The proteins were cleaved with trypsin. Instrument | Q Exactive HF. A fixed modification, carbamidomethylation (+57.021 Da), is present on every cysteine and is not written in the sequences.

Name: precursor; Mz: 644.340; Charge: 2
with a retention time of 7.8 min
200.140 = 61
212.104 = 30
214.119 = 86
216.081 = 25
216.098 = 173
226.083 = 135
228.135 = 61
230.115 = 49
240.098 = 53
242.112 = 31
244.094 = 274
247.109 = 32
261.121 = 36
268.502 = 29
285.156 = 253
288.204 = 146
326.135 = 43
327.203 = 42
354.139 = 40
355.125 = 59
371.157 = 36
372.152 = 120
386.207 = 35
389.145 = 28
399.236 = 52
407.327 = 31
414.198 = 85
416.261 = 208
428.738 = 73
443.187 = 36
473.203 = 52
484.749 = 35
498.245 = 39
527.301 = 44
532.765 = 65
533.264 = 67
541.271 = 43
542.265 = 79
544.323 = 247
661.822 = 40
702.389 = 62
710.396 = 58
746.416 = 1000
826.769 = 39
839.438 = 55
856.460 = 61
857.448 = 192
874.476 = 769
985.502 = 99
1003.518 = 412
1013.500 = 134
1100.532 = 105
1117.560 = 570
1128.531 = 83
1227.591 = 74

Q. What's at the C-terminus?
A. Residue: arginine (R).

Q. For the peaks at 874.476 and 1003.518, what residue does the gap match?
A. Peak-to-peak difference 129.042; matches glutamate (E), residue mass 129.043.

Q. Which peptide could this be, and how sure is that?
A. AVNEQTTQQIR
Confidence: secure

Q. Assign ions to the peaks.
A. 212.104 -> int. QT-H2O; 214.119 -> int. VN; 216.098 -> int. NE-CO; 226.083 -> int. NE-H2O; 230.115 -> int. QT; 244.094 -> int. NE; 285.156 -> b3; 288.204 -> y2; 354.139 -> int. NEQ-H2O; 372.152 -> int. NEQ; 399.236 -> y3-NH3; 414.198 -> b4; 416.261 -> y3; 428.738 -> y7-H2O^2; 544.323 -> y4; 746.416 -> y6; 856.460 -> y7-H2O; 857.448 -> y7-NH3; 874.476 -> y7; 985.502 -> y8-H2O; 1003.518 -> y8; 1100.532 -> y9-NH3; 1117.560 -> y9

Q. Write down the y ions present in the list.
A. y2, y3, y4, y6, y7, y8 and y9.

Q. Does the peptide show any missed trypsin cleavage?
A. The peptide contains none.

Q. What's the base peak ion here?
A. m/z 746.416 is assigned as y6, that is, the last 6 residues (TTQQIR), charge 1+.